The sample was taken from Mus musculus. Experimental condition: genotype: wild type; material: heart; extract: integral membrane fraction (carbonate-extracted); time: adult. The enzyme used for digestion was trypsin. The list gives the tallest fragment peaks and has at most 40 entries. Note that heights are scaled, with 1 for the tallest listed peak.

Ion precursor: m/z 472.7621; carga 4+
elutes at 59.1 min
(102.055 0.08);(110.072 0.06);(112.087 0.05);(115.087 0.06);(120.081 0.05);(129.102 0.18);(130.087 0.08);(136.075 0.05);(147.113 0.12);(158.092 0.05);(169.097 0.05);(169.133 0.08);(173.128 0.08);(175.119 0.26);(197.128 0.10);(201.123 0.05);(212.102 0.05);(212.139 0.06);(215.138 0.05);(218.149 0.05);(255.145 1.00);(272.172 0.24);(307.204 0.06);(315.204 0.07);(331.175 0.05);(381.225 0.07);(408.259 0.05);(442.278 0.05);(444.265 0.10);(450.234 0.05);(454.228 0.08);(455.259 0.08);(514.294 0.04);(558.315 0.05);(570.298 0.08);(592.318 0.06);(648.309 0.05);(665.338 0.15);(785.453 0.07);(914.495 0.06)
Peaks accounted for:
* 147.113 = y1 +K
* 218.149 = y2 +A
* 315.204 = y3 +P
* 307.204 = y5(2+) +LK(+57.02)
* 785.453 = y7 +GD
* 914.495 = y8 +E
* 514.294 = y9(2+) +I
* 665.338 = b6
* 129.102 = y1-H2O
* 130.087 = y1-NH3
* 201.123 = y2-NH3
* 648.309 = b6-NH3
* 102.055 = immonium E
* 112.087 = immonium R-NH3
Shortlist:
- ARPEPNPVIEGDLK(+57.02)PAK	0.70
- something else	0.30
Precursor neutral mass: 1887.019 Da